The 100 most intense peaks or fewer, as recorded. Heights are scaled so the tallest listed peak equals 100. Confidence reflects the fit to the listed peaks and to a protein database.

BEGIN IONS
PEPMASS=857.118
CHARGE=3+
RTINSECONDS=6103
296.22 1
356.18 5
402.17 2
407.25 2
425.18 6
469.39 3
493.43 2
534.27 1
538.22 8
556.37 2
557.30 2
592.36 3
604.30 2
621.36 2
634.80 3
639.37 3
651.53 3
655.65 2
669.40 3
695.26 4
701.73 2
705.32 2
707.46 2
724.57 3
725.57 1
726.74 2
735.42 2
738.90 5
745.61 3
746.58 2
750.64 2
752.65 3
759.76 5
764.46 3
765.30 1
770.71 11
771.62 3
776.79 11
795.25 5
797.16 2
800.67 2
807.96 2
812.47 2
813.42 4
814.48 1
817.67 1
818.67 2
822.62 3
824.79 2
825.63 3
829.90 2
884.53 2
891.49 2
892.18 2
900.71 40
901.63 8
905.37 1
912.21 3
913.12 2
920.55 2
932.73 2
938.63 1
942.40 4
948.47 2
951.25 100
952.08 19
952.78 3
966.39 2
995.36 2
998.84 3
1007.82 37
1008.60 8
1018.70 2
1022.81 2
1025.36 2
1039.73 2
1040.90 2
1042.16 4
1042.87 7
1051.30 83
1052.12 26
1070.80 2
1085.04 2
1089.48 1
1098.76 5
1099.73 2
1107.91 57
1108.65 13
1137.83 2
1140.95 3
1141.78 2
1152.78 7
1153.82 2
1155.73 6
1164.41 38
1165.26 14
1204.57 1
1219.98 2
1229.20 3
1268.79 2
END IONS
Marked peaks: 592.36 y5+ | 1039.73 y9+ | 1152.78 y10+ | 900.71 y16++ | 951.25 y17++ | 1007.82 y18++ | 1051.30 y19++ | 1107.91 y20++ | 1164.41 y21++ | 776.79 y21+++ | 356.18 b3+ | 469.39 b4+ | 556.37 b5+ | 669.40 b6+ | 651.53 b6-H2O+ | 770.71 b7+ or y21-H2O+++ | 1153.82 y10+ iso1
Ranking: {"IEILSLTNPASYDIGSFRPSFNK": "very strong, 99%"}
Mods: none | Cleavages seen: 9 of 22 | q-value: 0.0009 | From protein: High affinity transport system protein (mhp371, Q600T3) | Position in protein: 351-373 | Species: Mesomycoplasma hyopneumoniae

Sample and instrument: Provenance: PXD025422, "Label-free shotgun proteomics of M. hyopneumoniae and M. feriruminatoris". Organisms in this study: Mesomycoplasma hyopneumoniae 232 and Mycoplasma feriruminatoris. Conditions of this sample: strain: 232; material: cells; medium: Hayflick medium without glucose with 0.5% sodium pyruvate; time: 48 h growth. Protein digestion was performed with trypsin. Instrument: LTQ Orbitrap Velos; fragmentation: CID. MS2 resolution: low (0.5 m/z tolerance).